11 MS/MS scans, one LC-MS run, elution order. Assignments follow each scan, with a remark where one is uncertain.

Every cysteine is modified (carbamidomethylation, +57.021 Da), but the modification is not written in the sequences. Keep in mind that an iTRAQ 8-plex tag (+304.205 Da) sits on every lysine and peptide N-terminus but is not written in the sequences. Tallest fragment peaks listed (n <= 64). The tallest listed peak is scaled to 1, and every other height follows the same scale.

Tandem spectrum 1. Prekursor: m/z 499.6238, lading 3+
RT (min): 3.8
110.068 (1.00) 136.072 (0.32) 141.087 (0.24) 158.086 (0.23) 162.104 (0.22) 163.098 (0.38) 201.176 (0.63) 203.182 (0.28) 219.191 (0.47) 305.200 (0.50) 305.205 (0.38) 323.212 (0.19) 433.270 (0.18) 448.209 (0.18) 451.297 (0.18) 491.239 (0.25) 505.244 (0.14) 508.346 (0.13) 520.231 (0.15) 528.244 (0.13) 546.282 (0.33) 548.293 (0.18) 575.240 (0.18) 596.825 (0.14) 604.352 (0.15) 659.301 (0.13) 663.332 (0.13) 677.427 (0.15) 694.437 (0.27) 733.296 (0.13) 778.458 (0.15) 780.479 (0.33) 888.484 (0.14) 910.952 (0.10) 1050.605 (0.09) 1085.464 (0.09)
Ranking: unidentified
Observed mass: 1495.850 Da

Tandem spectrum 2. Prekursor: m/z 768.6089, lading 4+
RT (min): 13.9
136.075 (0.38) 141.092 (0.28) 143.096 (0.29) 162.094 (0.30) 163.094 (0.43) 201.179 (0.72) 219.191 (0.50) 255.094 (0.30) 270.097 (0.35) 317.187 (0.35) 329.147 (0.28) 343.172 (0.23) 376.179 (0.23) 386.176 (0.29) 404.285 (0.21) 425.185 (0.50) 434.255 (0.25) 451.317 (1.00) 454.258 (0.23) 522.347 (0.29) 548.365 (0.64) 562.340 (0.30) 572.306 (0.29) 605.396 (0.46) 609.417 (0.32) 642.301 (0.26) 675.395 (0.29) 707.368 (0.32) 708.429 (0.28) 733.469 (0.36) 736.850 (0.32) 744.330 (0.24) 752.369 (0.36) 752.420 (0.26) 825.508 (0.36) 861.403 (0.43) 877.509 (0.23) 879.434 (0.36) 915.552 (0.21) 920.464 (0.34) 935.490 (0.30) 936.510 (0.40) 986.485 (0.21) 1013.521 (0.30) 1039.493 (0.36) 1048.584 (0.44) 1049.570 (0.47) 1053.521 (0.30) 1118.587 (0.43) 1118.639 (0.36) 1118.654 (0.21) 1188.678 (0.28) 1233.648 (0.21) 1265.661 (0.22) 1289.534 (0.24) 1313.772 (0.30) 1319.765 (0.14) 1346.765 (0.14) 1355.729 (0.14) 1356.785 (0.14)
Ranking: unidentified
Observed mass: 3070.406 Da

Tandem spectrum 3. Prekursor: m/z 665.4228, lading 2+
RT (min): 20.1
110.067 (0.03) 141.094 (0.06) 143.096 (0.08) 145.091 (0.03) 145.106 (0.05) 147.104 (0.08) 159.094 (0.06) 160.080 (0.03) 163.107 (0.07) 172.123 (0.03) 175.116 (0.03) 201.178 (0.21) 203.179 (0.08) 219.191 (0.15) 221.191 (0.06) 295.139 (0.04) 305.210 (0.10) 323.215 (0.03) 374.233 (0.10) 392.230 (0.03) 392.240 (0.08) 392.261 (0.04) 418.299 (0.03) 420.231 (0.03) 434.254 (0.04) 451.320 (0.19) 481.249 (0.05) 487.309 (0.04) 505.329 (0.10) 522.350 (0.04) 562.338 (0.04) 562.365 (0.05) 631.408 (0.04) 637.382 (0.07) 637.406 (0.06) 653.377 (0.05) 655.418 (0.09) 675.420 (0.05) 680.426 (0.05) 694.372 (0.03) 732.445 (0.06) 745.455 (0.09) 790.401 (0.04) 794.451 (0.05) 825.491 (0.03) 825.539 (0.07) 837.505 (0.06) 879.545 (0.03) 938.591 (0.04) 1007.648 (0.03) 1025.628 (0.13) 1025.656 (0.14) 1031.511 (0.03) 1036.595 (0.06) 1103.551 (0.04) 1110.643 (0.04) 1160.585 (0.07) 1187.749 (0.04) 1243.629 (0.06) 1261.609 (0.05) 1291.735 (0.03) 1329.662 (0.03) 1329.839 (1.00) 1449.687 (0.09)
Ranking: {"SIGLGFK": "possible, 45%", "anything else": "possible, 55%"}
Observed mass: 1328.831 Da
Labelled peaks: 451.320 y1, 655.418 y3, 938.591 y6, 392.240 b1, 505.329 b2, 732.445 b5, 487.309 b2-H2O, 305.210 cleaved tag

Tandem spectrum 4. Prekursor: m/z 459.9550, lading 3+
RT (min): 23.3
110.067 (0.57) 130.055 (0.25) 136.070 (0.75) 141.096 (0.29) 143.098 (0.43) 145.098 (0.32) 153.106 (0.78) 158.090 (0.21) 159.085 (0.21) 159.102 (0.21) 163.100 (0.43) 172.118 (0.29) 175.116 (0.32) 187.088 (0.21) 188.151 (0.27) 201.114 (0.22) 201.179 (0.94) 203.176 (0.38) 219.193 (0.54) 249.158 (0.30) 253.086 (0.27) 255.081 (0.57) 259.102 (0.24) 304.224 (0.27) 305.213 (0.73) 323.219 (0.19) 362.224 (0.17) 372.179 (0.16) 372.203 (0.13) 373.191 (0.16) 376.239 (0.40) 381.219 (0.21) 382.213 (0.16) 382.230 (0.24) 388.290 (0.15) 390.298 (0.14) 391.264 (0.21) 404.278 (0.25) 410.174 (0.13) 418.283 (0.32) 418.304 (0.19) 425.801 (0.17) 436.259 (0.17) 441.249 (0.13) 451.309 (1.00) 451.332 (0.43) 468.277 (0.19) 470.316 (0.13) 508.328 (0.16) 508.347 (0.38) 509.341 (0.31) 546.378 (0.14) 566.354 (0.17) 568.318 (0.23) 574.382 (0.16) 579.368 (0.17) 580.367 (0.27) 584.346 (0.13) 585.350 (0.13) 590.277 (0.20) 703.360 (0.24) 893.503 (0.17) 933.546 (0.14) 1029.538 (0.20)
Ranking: no reliable match
Observed mass: 1376.843 Da

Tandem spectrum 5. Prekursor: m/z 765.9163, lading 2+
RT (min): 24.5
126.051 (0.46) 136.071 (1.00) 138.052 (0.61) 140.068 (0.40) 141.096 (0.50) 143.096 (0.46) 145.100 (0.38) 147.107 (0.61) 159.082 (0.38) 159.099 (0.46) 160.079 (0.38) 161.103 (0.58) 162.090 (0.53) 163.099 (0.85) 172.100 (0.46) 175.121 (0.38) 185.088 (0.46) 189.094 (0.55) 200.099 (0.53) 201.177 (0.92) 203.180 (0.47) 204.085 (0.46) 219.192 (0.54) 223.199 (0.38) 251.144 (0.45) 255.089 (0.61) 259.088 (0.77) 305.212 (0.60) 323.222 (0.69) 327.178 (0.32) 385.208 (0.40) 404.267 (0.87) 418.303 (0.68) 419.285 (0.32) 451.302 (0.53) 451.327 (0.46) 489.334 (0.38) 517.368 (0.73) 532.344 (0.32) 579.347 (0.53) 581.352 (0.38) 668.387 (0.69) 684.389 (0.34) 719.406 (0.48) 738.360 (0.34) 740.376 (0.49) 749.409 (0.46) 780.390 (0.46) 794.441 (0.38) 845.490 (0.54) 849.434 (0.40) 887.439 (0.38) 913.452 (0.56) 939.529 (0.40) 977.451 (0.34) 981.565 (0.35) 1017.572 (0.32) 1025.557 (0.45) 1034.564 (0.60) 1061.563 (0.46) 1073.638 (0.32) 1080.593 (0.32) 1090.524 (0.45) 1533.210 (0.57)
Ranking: unidentified
Observed mass: 1529.818 Da

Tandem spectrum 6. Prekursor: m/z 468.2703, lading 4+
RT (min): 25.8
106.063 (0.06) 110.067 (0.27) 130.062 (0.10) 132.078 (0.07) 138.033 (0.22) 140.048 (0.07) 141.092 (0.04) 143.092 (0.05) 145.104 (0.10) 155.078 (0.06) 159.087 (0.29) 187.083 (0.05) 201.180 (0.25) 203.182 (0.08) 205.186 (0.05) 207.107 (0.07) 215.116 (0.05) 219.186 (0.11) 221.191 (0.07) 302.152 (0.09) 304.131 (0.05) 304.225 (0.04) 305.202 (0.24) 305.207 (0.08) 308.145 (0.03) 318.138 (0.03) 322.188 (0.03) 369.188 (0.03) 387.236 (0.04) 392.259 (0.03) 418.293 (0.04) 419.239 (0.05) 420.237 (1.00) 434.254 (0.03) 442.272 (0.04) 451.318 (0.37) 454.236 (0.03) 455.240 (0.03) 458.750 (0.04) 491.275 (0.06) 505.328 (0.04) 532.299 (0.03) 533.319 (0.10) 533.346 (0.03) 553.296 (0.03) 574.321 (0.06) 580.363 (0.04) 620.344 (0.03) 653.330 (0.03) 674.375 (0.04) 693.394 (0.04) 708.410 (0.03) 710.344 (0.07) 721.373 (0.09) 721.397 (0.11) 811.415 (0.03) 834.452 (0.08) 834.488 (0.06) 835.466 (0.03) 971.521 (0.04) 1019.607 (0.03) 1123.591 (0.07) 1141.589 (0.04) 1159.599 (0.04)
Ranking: {"DPGFIHTSFLK": "probable, 85%", "anything else": "unlikely, 15%"}
Explained intensity: 31%; Observed mass: 1869.052 Da; Order not fixed by the main ion series: P2-G3, T7-S8, F9-L10
Labelled peaks: 451.318 y1, 420.237 b1, 574.321 b3, 721.373 b4, 834.452 b5, 971.521 b6, 1159.599 b8, 1141.589 b8-H2O, 455.240 internal GFIH

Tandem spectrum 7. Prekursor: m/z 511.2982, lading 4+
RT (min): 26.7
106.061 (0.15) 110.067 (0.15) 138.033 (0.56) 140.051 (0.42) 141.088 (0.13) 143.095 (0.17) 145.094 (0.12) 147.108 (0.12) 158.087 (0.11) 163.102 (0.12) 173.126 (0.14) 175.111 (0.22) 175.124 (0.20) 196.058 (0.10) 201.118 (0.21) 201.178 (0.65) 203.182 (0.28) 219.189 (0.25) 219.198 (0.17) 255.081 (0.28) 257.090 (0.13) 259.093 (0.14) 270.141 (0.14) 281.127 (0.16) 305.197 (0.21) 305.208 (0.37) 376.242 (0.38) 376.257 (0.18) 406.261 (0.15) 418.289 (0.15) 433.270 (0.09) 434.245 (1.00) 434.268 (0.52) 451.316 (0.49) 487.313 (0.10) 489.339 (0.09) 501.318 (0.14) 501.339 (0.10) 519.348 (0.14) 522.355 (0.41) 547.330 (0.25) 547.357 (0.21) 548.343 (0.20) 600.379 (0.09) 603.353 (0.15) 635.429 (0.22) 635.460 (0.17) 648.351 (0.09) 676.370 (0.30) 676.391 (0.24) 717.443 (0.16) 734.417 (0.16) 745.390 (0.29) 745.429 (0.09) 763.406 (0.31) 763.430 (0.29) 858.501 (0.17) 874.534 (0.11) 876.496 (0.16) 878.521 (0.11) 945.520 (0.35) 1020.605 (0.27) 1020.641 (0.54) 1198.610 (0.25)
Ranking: not identified
Observed mass: 2041.164 Da

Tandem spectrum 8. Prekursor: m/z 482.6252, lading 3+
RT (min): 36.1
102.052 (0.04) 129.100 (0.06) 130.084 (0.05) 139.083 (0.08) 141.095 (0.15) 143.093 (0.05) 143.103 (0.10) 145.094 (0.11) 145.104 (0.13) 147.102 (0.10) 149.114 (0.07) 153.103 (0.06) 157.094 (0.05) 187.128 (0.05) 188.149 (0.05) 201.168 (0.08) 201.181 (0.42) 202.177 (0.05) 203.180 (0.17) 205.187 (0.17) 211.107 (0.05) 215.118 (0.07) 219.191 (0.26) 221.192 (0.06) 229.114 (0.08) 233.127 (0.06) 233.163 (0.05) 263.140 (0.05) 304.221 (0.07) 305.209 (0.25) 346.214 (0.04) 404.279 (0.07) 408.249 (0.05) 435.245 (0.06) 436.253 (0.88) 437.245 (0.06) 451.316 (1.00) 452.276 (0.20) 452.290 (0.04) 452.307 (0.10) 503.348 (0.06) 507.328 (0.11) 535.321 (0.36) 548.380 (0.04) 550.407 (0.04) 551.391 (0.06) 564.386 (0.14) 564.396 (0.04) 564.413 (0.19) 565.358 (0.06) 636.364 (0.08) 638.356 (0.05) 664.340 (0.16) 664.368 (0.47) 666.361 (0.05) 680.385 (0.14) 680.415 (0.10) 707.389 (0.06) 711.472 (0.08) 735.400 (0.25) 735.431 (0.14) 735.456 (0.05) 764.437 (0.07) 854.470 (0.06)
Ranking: {"MVEAFLK": "probable, 90%"}
Explained intensity: 39%; Observed mass: 1444.854 Da; Order not fixed by the main ion series: none
Labelled peaks: 451.316 y1, 564.396 y2, 711.472 y3, 436.253 b1, 535.321 b2, 664.368 b3, 735.400 b4, 507.328 a2, 636.364 a3

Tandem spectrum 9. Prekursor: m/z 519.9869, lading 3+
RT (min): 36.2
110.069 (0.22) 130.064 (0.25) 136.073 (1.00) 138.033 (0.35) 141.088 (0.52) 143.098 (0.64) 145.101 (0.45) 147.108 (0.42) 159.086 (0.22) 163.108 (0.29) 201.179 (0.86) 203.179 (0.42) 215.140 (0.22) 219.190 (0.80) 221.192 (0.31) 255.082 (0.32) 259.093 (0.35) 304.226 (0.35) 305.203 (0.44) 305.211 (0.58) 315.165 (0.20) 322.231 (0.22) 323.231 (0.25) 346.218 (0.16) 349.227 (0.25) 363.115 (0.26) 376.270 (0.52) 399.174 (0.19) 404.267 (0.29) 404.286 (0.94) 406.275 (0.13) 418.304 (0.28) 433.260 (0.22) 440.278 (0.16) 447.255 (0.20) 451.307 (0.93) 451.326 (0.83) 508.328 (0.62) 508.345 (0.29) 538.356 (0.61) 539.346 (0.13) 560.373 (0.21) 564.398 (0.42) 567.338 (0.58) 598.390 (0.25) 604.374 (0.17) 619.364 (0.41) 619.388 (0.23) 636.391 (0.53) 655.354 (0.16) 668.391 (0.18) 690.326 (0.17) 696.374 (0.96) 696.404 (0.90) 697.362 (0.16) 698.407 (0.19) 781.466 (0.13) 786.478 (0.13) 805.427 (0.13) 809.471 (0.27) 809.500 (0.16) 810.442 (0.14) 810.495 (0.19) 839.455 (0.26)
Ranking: {"VYELLQGK": "probable, 90%"}
Explained intensity: 28%; Observed mass: 1556.939 Da; Order not fixed by the main ion series: none
Labelled peaks: 451.326 y1, 508.345 y2, 636.391 y3, 404.286 b1, 567.338 b2, 696.374 b3, 809.471 b4, 619.364 y3-NH3, 539.346 a2, 668.391 a3, 136.073 Y immonium, 305.211 cleaved tag

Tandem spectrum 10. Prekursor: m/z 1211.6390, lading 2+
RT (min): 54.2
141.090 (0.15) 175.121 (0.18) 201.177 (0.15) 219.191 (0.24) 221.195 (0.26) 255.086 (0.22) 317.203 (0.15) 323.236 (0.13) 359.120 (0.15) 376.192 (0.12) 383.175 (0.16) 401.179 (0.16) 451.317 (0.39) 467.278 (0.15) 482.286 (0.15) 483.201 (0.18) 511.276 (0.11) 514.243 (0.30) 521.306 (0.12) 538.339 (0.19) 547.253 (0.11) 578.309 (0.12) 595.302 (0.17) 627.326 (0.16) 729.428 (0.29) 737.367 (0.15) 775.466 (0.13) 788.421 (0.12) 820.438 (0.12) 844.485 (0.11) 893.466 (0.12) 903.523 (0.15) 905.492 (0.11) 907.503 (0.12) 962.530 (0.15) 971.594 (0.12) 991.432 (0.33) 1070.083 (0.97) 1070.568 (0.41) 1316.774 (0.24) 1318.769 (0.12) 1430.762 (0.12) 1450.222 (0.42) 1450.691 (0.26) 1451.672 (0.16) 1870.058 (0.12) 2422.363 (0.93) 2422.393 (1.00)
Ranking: not identified
Observed mass: 2421.263 Da

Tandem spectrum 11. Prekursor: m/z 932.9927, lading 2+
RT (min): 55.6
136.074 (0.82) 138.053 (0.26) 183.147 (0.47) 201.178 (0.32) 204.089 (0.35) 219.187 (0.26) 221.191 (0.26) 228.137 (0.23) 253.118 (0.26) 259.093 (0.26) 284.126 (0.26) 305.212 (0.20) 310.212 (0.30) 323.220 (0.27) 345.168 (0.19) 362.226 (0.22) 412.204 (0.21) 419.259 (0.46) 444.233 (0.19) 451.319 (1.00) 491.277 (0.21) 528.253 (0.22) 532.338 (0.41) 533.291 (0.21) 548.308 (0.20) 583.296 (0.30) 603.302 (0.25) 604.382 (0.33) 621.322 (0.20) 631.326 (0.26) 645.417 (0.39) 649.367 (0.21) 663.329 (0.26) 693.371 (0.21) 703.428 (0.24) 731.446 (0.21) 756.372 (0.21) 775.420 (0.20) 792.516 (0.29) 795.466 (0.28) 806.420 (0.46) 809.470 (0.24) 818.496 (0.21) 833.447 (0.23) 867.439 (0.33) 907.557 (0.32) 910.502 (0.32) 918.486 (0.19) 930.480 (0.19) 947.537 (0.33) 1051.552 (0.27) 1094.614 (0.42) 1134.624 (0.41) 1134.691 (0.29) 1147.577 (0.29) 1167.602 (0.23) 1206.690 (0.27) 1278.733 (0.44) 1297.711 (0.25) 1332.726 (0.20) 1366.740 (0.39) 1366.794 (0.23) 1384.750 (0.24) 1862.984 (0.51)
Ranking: {"NLLFNLDYSVEYA": "likely, 80%", "anything else": "unlikely, 20%"}
Observed mass: 1863.971 Da
Labelled peaks: 253.118 y2, 419.259 b1, 532.338 b2, 645.417 b3, 1134.624 b7, 1297.711 b8, 1384.750 b9, 1366.740 b9-H2O, 136.074 Y immonium, 305.212 cleaved tag

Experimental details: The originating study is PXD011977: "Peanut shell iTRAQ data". Organism: Arachis hypogaea. Recorded for this sample: run type: fraction series; material: shell; extract: high-pH reversed-phase peptide fraction; itraq channels: mixed treatment conditions. Proteins were cut into peptides with trypsin. What were the spectra measured on? TripleTOF 5600.